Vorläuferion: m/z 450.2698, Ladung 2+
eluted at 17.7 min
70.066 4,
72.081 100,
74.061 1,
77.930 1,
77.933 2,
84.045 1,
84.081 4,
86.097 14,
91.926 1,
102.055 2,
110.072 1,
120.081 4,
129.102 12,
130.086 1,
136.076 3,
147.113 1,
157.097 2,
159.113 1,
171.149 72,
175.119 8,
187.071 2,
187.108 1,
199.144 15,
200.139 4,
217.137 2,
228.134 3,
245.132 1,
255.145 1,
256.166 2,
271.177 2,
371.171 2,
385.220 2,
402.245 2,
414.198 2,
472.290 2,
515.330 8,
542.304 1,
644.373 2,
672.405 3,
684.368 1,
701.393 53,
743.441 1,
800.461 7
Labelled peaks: 175.119 [y1 +R], 402.245 [y3 +NL], 515.330 [y4 +I], 644.373 [y5 +E], 701.393 [y6 +G], 800.461 [y7 +V], 199.144 [b2 +VV], 256.166 [b3 +G], 271.177 [y2-17], 385.220 [y3-17], 684.368 [y6-17], 171.149 [a2], 129.102 [VG-28 internal], 157.097 [VG internal], 187.071 [GE internal], 200.139 [IN-28 internal], 228.134 [IN internal], 414.198 [GEIN internal], 72.081 [imm. V], 84.045 [imm. E-18], 86.097 [imm. L/I], 102.055 [imm. E]
Sequence: VVGEINLR
Probability correct: 0.99
Modifications: none; Theoretical neutral mass: 898.5236 Da; Observed mass: 898.525 Da

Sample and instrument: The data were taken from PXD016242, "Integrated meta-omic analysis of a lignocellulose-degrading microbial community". Sample conditions: organism: SEM1b microbial consortium (Ruminiclostridium thermocellum, Coprothermobacter proteolyticus, Methanothermobacter thermautotrophicus and others); material: cells from culture; medium: spruce cellulose medium; time: 13 h. Protease used: trypsin. Spectra were recorded on Q Exactive using HCD fragmentation.